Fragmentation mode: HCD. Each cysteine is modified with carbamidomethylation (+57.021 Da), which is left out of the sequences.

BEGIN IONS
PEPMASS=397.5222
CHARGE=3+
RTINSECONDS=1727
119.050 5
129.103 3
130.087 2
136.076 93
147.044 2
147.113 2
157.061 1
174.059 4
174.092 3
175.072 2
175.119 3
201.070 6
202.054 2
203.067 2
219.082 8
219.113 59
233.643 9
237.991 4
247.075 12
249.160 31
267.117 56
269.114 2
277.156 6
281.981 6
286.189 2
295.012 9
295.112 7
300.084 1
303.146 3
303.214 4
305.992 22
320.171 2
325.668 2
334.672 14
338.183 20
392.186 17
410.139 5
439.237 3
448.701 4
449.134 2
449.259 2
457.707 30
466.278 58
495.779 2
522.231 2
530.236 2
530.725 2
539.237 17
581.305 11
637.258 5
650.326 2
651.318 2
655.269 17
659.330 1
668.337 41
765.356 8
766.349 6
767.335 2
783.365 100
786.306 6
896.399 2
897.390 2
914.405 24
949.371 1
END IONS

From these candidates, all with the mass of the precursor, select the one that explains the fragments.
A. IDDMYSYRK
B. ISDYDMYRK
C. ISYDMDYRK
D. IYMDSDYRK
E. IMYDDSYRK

D fits best.

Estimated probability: 0.99
Interpreted peaks: y(1)+ = 147.113 | y(2)+ = 303.214 | y(3)+ = 466.278 | y(3)++ = 233.643 | y(4)+ = 581.305 | y(5)+ = 668.337 | y(5)++ = 334.672 | y(6)+ = 783.365 | y(6)++ = 392.186 | y(7)+ = 914.405 | y(7)++ = 457.707 | y(8)++ = 539.237 | b(2)+ = 277.156 | y(1)-H2O+ = 129.103 | y(1)-NH3+ = 130.087 | y(2)-NH3+ = 286.189 | y(5)-H2O+ = 650.326 | y(5)-H2O++ = 325.668 | y(6)-H2O+ = 765.356 | y(7)-H2O+ = 896.399 | y(7)-H2O++ = 448.701 | y(8)-H2O++ = 530.236 | y(8)-NH3++ = 530.725 | a(2)+ = 249.160 | DS-CO internal = 175.072 | DS internal = 203.067 | MD-CO internal = 219.082 | MD internal = 247.075 | YM-CO internal = 267.117 | YM internal = 295.112 | YR internal = 320.171 | YMD internal = 410.139 | MDSD internal = 449.134 | SDYR internal = 522.231 | immonium Y = 136.076